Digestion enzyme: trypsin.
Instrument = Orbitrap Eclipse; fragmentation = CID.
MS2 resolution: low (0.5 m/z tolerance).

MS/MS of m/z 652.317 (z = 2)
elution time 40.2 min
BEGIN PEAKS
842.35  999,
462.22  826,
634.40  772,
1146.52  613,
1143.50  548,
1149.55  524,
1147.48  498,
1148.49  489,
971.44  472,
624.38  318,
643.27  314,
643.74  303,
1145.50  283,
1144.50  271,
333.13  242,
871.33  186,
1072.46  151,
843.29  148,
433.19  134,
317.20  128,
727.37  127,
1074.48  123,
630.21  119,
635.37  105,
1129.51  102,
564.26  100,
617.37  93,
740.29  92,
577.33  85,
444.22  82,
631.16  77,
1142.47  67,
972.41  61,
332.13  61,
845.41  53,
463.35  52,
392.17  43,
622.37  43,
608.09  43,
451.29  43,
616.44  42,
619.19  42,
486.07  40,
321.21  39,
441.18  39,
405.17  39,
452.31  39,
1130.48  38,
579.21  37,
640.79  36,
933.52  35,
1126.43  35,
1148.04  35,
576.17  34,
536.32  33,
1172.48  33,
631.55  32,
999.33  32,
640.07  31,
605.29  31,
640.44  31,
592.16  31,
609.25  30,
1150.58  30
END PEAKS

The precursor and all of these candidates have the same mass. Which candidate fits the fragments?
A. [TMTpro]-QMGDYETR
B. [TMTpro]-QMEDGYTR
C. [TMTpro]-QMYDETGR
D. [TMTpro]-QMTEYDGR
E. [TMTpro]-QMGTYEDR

C; [TMTpro]-QMYDETGR.

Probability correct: 99%
Assignments: 333.13 = y3, 462.22 = y4, 577.33 = y5, 740.29 = y6, 871.33 = y7, 433.19 = b1, 564.26 = b2, 727.37 = b3, 842.35 = b4, 971.44 = b5, 1072.46 = b6, 1129.51 = b7, 444.22 = y4-H2O, 405.17 = a1, 536.32 = a2, 643.27 = parent-H2O(2+), 463.35 = y4 M+1, 843.29 = b4 M+1, 972.41 = b5 M+1, 1130.48 = b7 M+1